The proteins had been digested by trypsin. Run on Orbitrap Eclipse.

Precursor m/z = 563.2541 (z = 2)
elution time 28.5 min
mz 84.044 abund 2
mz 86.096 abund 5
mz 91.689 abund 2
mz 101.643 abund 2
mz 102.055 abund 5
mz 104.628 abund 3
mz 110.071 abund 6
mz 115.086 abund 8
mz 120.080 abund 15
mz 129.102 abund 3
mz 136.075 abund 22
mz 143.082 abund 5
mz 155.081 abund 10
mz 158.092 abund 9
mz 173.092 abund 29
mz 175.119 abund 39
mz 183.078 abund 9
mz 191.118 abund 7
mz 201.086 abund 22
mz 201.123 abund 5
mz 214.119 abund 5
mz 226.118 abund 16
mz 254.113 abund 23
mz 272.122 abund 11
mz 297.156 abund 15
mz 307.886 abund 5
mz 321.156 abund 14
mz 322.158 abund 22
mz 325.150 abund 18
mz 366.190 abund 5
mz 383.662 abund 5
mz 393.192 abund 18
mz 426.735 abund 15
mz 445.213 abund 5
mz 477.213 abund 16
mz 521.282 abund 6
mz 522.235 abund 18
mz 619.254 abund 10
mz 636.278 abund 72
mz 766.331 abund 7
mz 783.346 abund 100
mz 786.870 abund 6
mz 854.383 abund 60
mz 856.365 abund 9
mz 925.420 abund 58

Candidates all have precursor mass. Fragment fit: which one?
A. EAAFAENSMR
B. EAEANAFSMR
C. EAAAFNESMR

C, i.e. EAAAFNESMR. Series b and y, matched ions: 7 for A, 4 for B and 9 for C.

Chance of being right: 99%
Assigned peaks: 84.044 (immonium E-H2O) | 102.055 (a1) | 115.086 (internal-AA-CO) | 120.080 (immonium F) | 143.082 (internal-AA) | 158.092 (y1-NH3) | 173.092 (a2) | 175.119 (y1) | 183.078 (b2-H2O) | 201.086 (b2) | 214.119 (internal-AAA) | 254.113 (b3-H2O) | 272.122 (b3) | 325.150 (b4-H2O) | 383.662 (y6-NH3^2+) | 393.192 (y3) | 522.235 (y4) | 619.254 (y5-NH3) | 636.278 (y5) | 783.346 (y6) | 854.383 (y7) | 925.420 (y8)